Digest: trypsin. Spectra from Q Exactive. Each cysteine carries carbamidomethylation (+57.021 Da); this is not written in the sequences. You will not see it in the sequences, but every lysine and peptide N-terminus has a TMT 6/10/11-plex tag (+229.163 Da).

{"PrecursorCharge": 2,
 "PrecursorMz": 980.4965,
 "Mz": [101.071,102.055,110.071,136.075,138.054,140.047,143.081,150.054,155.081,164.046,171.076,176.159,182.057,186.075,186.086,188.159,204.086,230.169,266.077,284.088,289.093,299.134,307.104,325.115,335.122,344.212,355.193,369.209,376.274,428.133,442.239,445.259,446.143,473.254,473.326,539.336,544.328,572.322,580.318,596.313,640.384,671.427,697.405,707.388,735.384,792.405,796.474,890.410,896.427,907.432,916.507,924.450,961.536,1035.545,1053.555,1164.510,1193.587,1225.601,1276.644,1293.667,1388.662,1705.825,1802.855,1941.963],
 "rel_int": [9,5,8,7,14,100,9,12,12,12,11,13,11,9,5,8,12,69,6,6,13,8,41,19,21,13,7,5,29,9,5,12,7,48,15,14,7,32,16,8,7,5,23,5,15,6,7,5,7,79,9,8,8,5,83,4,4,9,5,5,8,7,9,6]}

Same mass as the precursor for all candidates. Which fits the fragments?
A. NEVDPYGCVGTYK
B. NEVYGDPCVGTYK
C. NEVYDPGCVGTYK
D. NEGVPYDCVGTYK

Option B.

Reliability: firm, 99%
Marked peaks: 102.055 [imm(E)]; 136.075 [imm(Y)]; 230.169 [intact tag]; 344.212 [b1]; 376.274 [y1]; 445.259 [a2]; 473.254 [b2]; 539.336 [y2]; 544.328 [a3]; 572.322 [b3]; 640.384 [y3]; 697.405 [y4]; 707.388 [a4]; 735.384 [b4]; 792.405 [b5]; 796.474 [y5]; 890.410 [b6-NH3]; 907.432 [b6]; 1035.545 [y7-H2O]; 1053.555 [y7]; 1164.510 [b8]; 1225.601 [y9]; 1388.662 [y10]